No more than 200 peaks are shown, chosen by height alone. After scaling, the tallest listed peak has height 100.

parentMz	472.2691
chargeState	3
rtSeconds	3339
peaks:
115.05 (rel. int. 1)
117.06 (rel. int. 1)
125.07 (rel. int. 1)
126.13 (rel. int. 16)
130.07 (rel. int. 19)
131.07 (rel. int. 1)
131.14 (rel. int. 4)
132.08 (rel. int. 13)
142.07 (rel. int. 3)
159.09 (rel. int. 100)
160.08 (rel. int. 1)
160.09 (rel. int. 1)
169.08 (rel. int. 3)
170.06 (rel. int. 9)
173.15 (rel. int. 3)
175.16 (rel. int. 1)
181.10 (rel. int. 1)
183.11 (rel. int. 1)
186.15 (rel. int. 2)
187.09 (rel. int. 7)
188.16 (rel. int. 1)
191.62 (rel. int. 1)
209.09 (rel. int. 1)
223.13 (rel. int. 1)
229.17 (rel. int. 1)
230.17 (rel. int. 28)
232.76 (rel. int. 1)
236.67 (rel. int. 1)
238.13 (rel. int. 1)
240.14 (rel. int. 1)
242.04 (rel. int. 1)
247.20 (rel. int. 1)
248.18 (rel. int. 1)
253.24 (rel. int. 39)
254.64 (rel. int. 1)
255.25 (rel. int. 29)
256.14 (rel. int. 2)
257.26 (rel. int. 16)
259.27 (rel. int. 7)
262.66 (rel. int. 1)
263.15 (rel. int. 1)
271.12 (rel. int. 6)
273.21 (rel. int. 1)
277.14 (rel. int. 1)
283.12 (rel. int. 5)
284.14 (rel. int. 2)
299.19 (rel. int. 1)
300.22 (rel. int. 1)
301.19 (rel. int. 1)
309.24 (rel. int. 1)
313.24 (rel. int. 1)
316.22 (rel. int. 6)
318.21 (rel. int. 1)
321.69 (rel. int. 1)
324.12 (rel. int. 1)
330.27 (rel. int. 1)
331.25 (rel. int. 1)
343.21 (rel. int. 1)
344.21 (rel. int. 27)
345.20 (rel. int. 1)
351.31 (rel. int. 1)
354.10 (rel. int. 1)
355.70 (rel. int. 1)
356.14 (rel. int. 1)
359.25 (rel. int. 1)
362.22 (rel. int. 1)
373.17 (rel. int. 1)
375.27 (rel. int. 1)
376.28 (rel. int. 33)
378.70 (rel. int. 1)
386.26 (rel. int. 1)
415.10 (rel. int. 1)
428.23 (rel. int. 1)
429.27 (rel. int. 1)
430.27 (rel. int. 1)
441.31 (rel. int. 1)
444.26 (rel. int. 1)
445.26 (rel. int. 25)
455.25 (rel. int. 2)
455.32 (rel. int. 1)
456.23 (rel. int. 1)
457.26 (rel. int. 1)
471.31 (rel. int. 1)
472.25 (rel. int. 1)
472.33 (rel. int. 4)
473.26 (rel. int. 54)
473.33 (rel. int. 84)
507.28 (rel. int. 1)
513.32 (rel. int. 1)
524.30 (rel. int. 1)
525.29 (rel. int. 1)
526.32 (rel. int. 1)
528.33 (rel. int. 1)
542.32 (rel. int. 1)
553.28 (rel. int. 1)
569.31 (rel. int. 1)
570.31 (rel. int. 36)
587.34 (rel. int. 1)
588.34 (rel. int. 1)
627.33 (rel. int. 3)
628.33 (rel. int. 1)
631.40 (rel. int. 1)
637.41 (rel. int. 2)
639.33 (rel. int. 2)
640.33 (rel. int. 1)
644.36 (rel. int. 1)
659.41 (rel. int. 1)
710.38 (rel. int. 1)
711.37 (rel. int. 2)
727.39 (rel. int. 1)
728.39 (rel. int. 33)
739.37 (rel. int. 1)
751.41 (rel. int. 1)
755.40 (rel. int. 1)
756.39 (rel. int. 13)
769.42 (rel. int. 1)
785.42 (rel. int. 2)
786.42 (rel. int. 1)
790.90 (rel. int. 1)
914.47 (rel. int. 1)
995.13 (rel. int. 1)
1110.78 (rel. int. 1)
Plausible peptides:
1) [TMT6plex]-NEPWWPK[TMT6plex] - leaning
Measured neutral mass: 1413.785 Da
Peak labels: y1 376.28 | y3 659.41 | b1 344.21 | b3 570.31 | b4 756.39 | y1-NH3 359.25 | y2-H2O 455.32 | y3-NH3++ 321.69 | b2-H2O 455.25 | b2-NH3 456.23 | b3-NH3 553.28 | b4-NH3 739.37 | a1 316.22 | a2 445.26 | a3 542.32 | a4 728.39 | internal PW-CO 256.14 | internal PW 284.14 | internal WW 373.17 | imm. W 159.09 | cleaved tag 230.17 | reporter 126.13 | reporter 131.14 | imm. W iso1 160.09

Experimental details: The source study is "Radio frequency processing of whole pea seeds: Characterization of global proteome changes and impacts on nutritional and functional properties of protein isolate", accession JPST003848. The sample material stems from Lathyrus oleraceus subsp. oleraceus. Sample details: material: seed protein isolate. The digest was prepared with trypsin. Spectrometer: Q Exactive.